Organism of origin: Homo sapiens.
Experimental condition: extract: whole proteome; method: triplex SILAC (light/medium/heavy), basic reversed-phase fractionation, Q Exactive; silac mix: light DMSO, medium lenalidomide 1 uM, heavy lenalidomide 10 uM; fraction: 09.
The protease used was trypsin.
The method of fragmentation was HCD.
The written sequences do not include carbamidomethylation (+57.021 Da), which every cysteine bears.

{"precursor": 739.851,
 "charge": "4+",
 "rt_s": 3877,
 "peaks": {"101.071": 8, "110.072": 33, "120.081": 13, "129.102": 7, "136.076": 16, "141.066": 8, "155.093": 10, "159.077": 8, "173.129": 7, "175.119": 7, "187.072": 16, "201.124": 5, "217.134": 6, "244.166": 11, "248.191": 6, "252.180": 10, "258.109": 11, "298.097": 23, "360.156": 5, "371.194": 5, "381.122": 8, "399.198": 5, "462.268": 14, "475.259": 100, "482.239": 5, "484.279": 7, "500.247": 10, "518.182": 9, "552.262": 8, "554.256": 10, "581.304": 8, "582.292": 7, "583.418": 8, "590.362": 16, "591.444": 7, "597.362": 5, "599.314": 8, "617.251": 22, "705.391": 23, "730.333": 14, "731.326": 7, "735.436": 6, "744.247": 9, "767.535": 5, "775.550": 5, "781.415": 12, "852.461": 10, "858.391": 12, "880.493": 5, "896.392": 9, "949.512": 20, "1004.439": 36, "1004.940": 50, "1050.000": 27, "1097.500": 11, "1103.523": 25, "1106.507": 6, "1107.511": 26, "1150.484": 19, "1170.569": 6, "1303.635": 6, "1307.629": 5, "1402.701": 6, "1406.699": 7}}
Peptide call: HCGYVLQPSTMRDEAFDPFDKSSLR (confidence 90%)
Explained intensity: 57% | Cleavages seen: 11 of 24
Identified fragments: 175.119 = y(1); 462.268 = y(4); 590.362 = y(5); 705.391 = y(6); 852.461 = y(7); 949.512 = y(8); 475.259 = y(8)^2; 1050.000 = y(18)^2; 1170.569 = y(20)^2; 298.097 = b(2); 518.182 = b(4); 617.251 = b(5); 730.333 = b(6); 858.391 = b(7); 1004.439 = b(17)^2; 173.129 = int. SL-CO; 201.124 = int. SL; 360.156 = int. FDP; 381.122 = int. CGY; 101.071 = imm Q; 110.072 = imm H; 120.081 = imm F; 136.076 = imm Y; 1004.940 = b(17)^2 isotope